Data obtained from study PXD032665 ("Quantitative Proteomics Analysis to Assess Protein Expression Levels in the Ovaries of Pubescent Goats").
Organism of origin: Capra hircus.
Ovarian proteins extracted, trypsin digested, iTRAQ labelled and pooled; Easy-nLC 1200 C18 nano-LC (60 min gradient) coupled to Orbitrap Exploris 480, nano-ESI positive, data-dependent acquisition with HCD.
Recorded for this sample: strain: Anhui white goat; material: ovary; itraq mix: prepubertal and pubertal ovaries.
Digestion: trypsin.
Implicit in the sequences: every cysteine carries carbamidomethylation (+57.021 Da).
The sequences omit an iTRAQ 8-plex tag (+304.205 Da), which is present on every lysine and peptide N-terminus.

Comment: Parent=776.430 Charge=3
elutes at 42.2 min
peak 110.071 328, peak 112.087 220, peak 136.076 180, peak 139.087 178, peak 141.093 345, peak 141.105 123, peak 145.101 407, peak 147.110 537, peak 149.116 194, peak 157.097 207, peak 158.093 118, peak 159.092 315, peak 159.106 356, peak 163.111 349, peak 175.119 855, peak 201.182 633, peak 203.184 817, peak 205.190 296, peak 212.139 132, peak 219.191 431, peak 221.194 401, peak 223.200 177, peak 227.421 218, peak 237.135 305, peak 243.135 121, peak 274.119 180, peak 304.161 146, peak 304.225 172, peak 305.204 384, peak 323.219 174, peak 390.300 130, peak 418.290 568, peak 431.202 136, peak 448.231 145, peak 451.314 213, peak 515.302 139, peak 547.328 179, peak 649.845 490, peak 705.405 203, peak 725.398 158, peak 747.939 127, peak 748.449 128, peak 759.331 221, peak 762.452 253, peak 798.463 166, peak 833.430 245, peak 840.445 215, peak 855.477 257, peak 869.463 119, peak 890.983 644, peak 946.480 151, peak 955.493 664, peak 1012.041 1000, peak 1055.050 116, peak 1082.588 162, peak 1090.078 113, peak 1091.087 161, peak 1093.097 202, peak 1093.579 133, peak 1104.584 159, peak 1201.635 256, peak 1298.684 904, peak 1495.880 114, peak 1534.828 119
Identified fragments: {"175.119": "y1", "448.231": "y3", "833.430": "y7", "1104.584": "y10", "1201.635": "y11", "1298.684": "y12", "649.845": "y12++", "840.445": "y16++", "955.493": "y18++", "418.290": "b1", "705.405": "b4", "515.302": "b7++", "747.939": "b12++", "798.463": "b13++", "855.477": "b14++", "890.983": "b15++", "158.093": "y1-NH3", "431.202": "y3-NH3", "1534.828": "y14-NH3", "946.480": "y18-H2O++", "390.300": "a1", "112.087": "imm(R-NH3)", "159.092": "imm(W)"}
Proposed peptides:
1) LETGAPRPPATVTNAVSWR - 99%
Chemical formula: C96[13C]7H167N30[15N]O30
Share of listed intensity explained: 40%
Bond coverage: 12 of 18
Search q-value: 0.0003
Neutral mass: 2326.268 Da
Order not fixed by the main ion series: E2-T3, A5-R7, A10-V12, S17-W18